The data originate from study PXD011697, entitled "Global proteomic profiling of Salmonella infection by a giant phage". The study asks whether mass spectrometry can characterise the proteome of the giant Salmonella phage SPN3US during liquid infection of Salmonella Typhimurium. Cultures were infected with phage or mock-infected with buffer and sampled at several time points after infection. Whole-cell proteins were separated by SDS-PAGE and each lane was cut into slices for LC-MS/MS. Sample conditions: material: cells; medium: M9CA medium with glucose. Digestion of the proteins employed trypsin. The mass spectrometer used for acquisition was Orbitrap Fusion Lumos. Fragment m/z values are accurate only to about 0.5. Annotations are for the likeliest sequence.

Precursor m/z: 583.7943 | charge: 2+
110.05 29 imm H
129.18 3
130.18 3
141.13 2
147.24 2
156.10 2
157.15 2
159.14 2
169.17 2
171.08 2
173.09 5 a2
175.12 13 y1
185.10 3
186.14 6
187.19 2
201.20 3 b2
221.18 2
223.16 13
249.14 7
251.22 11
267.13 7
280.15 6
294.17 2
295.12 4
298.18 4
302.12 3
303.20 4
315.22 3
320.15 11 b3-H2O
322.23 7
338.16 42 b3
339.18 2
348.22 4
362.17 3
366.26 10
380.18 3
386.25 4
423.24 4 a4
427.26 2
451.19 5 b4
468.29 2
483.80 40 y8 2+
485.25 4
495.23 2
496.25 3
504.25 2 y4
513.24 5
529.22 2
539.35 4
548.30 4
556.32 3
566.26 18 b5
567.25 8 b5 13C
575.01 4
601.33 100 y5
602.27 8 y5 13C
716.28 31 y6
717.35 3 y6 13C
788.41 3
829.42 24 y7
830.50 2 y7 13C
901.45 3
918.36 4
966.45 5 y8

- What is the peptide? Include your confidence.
  AEHIDPSLER
Confidence: high, 99%